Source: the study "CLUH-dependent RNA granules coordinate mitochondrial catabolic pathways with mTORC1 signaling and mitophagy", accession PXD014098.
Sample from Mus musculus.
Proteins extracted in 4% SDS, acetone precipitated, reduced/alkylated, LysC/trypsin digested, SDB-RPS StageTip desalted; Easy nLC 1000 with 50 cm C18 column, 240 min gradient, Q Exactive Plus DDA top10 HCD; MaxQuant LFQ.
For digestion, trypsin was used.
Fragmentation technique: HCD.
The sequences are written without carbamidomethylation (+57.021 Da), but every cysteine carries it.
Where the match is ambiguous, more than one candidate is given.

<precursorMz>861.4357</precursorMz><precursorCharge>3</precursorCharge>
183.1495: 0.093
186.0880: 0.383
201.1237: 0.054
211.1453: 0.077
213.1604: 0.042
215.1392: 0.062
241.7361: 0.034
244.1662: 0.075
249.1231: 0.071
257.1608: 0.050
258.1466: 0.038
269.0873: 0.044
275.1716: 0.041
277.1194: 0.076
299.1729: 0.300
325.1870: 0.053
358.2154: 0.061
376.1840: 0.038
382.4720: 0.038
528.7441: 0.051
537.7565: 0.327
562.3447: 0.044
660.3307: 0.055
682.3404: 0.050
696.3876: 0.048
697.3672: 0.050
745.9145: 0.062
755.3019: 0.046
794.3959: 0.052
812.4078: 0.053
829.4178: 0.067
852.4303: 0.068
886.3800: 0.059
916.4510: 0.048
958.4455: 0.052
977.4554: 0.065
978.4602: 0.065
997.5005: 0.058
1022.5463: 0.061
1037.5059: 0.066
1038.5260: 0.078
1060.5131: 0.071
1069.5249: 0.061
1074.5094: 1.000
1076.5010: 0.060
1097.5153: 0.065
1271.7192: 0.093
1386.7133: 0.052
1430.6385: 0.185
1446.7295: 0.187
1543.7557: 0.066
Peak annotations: 660.3307 y6, 977.4554 y9, 1074.5094 y10, 537.7565 y10²⁺, 1430.6385 y15, 1543.7557 y16, 186.0880 b2, 299.1729 b3, 829.4178 b8, 528.7441 y10-H2O²⁺, 697.3672 b7-H2O, 812.4078 b8-NH3, 1022.5463 b10-NH3, 183.1495 int PI-CO, 211.1453 int PI, 215.1392 int LT, 325.1870 int NPI, 978.4602 y9 isotope
Rank 1: GQILTMANPIIGNGGAPDTTARDELG
Confidence: 0.90
Lower-ranked matches: -
Modified residues: none
Calculated mass: 2581.2806 Da
Error: +1.8 ppm
Matched intensity: 60%
Cleavages seen: 8 of 25
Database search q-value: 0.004
Protein's organism: Mus musculus
Order taken from the database: G1-Q2, L4-N8, P9-I10, G12-A16, D18-T20, A21-G26